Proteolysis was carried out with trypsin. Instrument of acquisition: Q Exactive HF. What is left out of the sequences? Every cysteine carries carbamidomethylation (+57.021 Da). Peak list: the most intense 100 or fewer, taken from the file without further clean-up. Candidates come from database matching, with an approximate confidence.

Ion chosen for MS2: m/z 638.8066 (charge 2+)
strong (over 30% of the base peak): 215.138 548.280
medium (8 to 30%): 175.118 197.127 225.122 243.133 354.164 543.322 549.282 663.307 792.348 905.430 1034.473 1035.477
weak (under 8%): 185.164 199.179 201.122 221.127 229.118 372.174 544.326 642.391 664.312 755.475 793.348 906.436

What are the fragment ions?
175.118: y1 +R
548.280: y4 +PFE
663.307: y5 +D
792.348: y6 +E
905.430: y7 +L
1034.473: y8 +E
243.133: b2 +EI
372.174: b3 +E
225.122: b2-H2O
354.164: b3-H2O
215.138: a2
549.282: y4 iso1
664.312: y5 iso1
793.348: y6 iso1
906.436: y7 iso1
1035.477: y8 iso1

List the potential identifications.
EIELEDPFER
Posterior probability: 0.99
Close rivals: none

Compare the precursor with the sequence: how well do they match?
The deviation from the calculated m/z of 638.8064 is +0.3 ppm.

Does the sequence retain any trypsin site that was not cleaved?
No.

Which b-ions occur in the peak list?
b2 and b3.